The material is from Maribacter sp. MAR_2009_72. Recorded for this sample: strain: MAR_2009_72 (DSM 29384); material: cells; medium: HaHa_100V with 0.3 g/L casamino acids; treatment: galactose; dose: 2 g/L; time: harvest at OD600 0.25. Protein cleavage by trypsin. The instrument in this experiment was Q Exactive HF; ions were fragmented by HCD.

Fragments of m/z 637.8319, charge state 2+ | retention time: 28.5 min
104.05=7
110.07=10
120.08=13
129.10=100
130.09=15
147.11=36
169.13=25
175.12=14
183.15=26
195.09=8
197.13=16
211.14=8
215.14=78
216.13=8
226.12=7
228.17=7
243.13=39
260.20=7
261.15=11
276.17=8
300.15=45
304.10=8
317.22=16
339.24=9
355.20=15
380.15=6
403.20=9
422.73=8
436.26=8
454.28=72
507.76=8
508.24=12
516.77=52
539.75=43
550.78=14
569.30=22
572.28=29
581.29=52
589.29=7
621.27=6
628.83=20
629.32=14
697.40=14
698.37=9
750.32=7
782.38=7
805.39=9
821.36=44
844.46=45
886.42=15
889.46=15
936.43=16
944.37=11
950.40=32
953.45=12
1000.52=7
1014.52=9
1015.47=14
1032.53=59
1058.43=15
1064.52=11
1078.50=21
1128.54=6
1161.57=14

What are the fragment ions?
147.11 is y1 +K, 260.20 is y2 +I, 317.22 is y3 +G, 454.28 is y4 +H, 569.30 is y5 +D, 697.40 is y6 +K, 844.46 is y7 +F, 422.73 is y7 2+, 1032.53 is y9 +GM, 516.77 is y9 2+, 1161.57 is y10 +E, 581.29 is y10 2+, 243.13 is b2 +IE, 300.15 is b3 +G, 1015.47 is b9, 508.24 is b9 2+, 1128.54 is b10 +I, 129.10 is y1-H2O, 130.09 is y1-NH3, 1014.52 is y9-H2O, 507.76 is y9-H2O 2+, 572.28 is y10-H2O 2+, 215.14 is a2, 628.83 is p-H2O 2+, 629.32 is p-NH3 2+, 195.09 is HG internal, 276.17 is FK internal, 104.05 is M immonium, 110.07 is H immonium, 120.08 is F immonium

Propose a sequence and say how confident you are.
IEGMFKDHGIK (confidence 0.99)

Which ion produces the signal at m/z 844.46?
You are looking at y7 at m/z 844.46, which corresponds to the last 7 residues (FKDHGIK), charge 1+.

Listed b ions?
b2, b3, b9 and b10.

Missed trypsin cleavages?
No cut occurred after K6, so the count is 1.

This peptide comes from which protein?
Predicted 5' DNA nuclease, flap endonuclease-1-like, helix-3-turn-helix (H3TH) domain (SAMN05192540_0944, A0A1H4KHU5, Maribacter dokdonensis), residues 144 to 154.